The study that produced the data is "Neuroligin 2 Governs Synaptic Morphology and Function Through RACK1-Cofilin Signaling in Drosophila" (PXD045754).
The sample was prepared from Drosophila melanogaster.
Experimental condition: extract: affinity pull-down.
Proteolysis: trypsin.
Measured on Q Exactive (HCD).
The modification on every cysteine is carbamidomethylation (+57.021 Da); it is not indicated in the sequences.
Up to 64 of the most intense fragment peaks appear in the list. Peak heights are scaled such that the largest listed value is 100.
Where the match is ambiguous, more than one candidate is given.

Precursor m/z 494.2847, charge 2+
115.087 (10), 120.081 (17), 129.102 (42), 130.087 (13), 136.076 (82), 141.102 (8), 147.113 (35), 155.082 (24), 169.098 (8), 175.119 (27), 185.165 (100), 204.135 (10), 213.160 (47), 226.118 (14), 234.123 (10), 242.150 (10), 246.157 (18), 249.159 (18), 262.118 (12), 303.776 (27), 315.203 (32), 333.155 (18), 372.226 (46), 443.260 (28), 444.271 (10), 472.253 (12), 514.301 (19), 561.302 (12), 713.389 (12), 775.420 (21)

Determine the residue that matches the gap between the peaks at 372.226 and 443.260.
The distance between the peaks is 71.034, which fits the residue mass of alanine (A), 71.037.

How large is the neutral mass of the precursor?
986.555 Da = 2 × (m/z − 1.00728).

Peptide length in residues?
It has 10 residues.

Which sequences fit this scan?
VINFAAGPAK (almost certain, 99%)

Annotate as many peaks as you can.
{"a(2)": 185.165, "b(2)": 213.160, "y(4)": 372.226, "y(1)-H2O": 129.102, "y(1)": 147.113, "y(3)": 315.203, "y(5)": 443.260, "internal GP": 155.082, "y(8)": 775.420, "y(6)": 514.301, "internal NFA": 333.155, "immonium F": 120.081, "internal AGP": 226.118, "y(1)-NH3": 130.087, "internal NF": 262.118, "internal NF-CO": 234.123, "internal PA-CO": 141.102, "internal PA": 169.098}

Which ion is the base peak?
The ion a(2) gives the peak at m/z 185.165; it corresponds to the first 2 residues (VI), charge 1+, minus CO.